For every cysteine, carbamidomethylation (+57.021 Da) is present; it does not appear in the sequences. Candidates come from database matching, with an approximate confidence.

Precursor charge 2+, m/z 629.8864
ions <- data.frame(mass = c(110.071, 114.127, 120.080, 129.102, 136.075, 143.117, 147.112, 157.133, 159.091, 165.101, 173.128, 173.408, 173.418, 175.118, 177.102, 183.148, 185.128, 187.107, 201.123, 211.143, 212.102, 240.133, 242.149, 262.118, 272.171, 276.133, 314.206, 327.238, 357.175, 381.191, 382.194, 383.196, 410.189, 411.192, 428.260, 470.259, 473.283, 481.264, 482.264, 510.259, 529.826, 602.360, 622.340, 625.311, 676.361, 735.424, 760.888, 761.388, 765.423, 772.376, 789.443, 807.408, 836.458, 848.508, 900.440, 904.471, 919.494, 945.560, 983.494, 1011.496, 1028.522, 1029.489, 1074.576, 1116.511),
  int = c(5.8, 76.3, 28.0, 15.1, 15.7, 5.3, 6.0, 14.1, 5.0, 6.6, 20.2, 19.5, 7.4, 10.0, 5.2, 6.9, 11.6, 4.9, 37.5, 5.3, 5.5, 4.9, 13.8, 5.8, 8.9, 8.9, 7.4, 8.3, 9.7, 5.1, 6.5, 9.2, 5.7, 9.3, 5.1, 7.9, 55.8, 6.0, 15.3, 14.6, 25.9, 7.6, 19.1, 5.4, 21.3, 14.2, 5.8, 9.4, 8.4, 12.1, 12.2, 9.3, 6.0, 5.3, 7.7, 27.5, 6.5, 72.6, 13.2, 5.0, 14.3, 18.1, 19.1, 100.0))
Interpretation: SILPLLGHGVPR
Confidence: 99%
Monoisotopic mass: 1257.7557 Da; Error: +2.0 ppm; Bonds covered: 8 of 11; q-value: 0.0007; Protein: WW domain-binding protein 11 (WBP11, Q9Y2W2); Position in protein: 181-192; Measured neutral mass: 1257.758 Da; Cleavage: one end was not made by the enzyme; Order taken from the database: S1-I2, G7-H8, G9-V10
Peak assignments: H immonium = 110.071, a2 = 173.128, y1 = 175.118, b2 = 201.123, y2 = 272.171, b3 = 314.206, y4 = 428.260, y9(2+) = 473.283, y10(2+) = 529.826, y6 = 622.340, y7 = 735.424, y8 = 848.508, y9 = 945.560

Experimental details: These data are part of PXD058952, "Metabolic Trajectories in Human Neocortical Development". The material is from Homo sapiens. Proteolysis was carried out with trypsin. Recorded with HCD fragmentation (instrument: Orbitrap Fusion).